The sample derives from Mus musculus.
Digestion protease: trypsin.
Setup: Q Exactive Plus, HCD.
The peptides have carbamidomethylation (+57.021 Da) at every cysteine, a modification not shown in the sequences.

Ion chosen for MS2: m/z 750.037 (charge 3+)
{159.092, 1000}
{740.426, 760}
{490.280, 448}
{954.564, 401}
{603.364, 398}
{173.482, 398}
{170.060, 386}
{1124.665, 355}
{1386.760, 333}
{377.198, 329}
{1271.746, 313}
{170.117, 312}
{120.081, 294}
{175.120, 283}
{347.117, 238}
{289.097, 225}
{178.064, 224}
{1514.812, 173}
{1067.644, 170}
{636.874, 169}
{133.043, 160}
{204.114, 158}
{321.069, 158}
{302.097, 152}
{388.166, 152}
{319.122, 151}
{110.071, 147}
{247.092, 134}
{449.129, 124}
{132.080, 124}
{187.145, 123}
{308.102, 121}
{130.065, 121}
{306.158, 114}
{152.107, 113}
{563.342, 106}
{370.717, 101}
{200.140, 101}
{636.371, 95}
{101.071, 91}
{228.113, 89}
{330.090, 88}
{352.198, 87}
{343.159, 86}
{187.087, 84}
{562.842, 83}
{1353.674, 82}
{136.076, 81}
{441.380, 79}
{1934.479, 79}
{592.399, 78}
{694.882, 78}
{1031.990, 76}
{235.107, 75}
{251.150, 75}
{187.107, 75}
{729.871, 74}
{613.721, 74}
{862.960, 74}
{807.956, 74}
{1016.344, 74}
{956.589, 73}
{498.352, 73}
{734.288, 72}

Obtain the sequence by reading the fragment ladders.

From precursor m/z 750.037 and charge 3+, the neutral mass comes to 2247.089 Da.

The y ladder begins at 19.018 (water plus a proton) and is read from the C-terminus:
y1 175.120: +156.102 = R
y2 306.158: +131.038 = M
y3 377.198: +71.040 = A
y4 490.280: +113.082 = L/I
y5 603.364: +113.084 = L/I
y6 740.426: +137.062 = H
y(n) 954.564: +214.138 = a gap consistent with L/I + T
y(n) 1067.644: +113.080 = L/I
y(n) 1124.665: +57.021 = G
y(n) 1271.746: +147.081 = F
y(n) 1386.760: +115.014 = D
y(n) 1514.812: +128.052 = Q
Last y ion to whole peptide (MH+): 733.28 = a gap, not read here

b series | from N-terminus | start H+ (1.007):
b2 347.117: +346.110 = a gap consistent with C(+57.02) + W
b(n) 734.288: +387.171 = a gap, not read here

The steps fix [gap 346.110][gap 387.171]QDFGL[gap 214.138]HLLAMR, where a mass stands for residues that they leave open. Any L could be I.

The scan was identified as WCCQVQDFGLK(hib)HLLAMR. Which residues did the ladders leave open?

WC(cam) weighs 346.110, for the gap of 346.110.
C(cam)QV weighs 387.158, for the gap of 387.171.
K(hib) weighs 214.132, for the gap of 214.138.
The whole peptide comes to 2247.075 Da, against 2247.089 measured.

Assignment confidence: very likely
Fragment matches:
101.071,immonium Q
110.071,immonium H
120.081,immonium F
133.043,immonium C(cam)
159.092,immonium W
175.120,y(1)
251.150,internal HL
289.097,internal CQ
306.158,y(2)
319.122,a(2)
321.069,internal CC
347.117,b(2)
352.198,internal K(hib)H
370.717,y(6)++
377.198,y(3)
388.166,internal CQV
449.129,internal CCQ
490.280,y(4)
562.842,y(9)++
563.342,y(9)++ M+1
603.364,y(5)
636.371,y(10)++
734.288,b(5)
740.426,y(6)
862.960,y(14)-NH3++
954.564,y(7)
1067.644,y(8)
1124.665,y(9)
1271.746,y(10)
1386.760,y(11)
1514.812,y(12)